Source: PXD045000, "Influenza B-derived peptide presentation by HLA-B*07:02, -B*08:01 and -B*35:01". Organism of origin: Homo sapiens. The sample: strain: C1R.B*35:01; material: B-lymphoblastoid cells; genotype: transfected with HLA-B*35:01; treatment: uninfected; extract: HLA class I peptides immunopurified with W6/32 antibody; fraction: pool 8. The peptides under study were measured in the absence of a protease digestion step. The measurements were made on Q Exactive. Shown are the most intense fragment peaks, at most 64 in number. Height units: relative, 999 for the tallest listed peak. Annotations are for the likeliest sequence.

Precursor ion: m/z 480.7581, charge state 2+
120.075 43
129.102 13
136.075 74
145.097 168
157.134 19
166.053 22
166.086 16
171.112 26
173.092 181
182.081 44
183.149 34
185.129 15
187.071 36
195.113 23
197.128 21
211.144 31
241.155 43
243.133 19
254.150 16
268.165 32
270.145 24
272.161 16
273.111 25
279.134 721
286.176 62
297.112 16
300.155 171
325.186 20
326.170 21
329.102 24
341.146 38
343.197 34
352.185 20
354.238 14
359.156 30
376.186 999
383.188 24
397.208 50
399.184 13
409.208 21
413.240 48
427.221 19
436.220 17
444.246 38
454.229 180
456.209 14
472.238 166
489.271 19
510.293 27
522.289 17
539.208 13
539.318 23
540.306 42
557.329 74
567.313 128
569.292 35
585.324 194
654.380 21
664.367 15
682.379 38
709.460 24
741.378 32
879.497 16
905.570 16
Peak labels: {"y1": 182.081, "y2": 279.134, "y3": 376.186, "y4": 489.271, "b2": 173.092, "b3": 286.176, "b4": 343.197, "b5": 472.238, "b6": 585.324, "b7": 682.379, "b3-H2O": 268.165, "b4-H2O": 325.186, "b5-H2O": 454.229, "b6-H2O": 567.313, "b7-H2O": 664.367, "a2": 145.097, "a5": 444.246, "a6": 557.329, "a7": 654.380, "int(AI-CO)": 157.134, "int(IG)": 171.112, "int(LP-CO)": 183.149, "int(AI)": 185.129, "int(GE)": 187.071, "int(PP)": 195.113, "int(LP)": 211.144, "int(EL)": 243.133, "int(IGE)": 300.155, "int(GELP)": 397.208, "int(IGEL)": 413.240, "Imm-Y": 136.075}
Hits:
1. TAIGELPPY (0.99)
Modifications: none
Error: +5.5 ppm
Share of listed intensity explained: 83%
Cleavages seen: 7 of 8
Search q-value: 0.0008
From protein: Vacuole membrane protein 1 (VMP1, Q96GC9)
Observed mass: 959.502 Da